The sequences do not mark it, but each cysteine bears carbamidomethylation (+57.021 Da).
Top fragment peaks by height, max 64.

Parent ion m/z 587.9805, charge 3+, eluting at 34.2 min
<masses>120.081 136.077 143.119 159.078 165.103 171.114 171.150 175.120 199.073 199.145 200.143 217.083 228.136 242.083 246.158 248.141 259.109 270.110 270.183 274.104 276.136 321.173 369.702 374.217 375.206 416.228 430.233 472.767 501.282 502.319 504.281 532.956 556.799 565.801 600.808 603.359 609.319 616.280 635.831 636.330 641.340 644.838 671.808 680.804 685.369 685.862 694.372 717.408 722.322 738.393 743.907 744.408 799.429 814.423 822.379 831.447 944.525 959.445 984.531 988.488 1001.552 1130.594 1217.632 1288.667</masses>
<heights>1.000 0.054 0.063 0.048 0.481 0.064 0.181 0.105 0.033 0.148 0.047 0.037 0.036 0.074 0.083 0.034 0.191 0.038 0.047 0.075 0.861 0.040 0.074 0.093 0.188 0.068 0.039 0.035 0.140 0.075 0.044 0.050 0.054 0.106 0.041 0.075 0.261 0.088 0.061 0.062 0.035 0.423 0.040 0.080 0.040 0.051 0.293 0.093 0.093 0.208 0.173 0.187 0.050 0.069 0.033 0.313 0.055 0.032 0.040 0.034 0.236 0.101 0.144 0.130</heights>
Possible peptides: {"FQVVASEGINNTKQAR": 0.99}
Modified residues: none
Elemental formula: C75H124N24O25
Theoretical neutral mass: 1760.9169 Da
Precursor mass error: +1.5 ppm
Matched intensity: 81%
Bonds covered: 14 of 15
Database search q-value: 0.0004
Measured neutral mass: 1760.920 Da
Order taken from the database: F1-Q2
Peak labels: {"imm(F)": 120.081, "VA-CO internal": 143.119, "AS internal": 159.078, "VA internal": 171.114, "VV-CO internal": 171.150, "y1": 175.120, "SE-H2O internal": 199.073, "VV internal": 199.145, "SE internal": 217.083, "QV internal": 228.136, "y2": 246.158, "a2": 248.141, "b2-NH3": 259.109, "VVA internal": 270.183, "SEG internal": 274.104, "b2": 276.136, "y3": 374.217, "b3": 375.206, "y7 2+": 416.228, "y8 2+": 472.767, "y9 2+": 501.282, "y4": 502.319, "y10-H2O 2+": 556.799, "y10 2+": 565.801, "y11-NH3 2+": 600.808, "y5": 603.359, "y11 2+": 609.319, "y12-H2O 2+": 635.831, "y12-NH3 2+": 636.330, "y12 2+": 644.838, "y13-H2O 2+": 685.369, "b13-H2O 2+": 685.862, "y13 2+": 694.372, "y6": 717.408, "y14 2+": 743.907, "y14 2+ isotope": 744.408, "y15-NH3 2+": 799.429, "y7-NH3": 814.423, "y7": 831.447, "y8": 944.525, "y9-NH3": 984.531, "y9": 1001.552, "y10": 1130.594, "y11": 1217.632, "y12": 1288.667}

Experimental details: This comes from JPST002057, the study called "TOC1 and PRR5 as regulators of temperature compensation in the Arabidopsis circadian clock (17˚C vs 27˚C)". The material is from Arabidopsis thaliana. The sample was digested using trypsin. Fragmentation was carried out by HCD, with Orbitrap Exploris 480 as the instrument.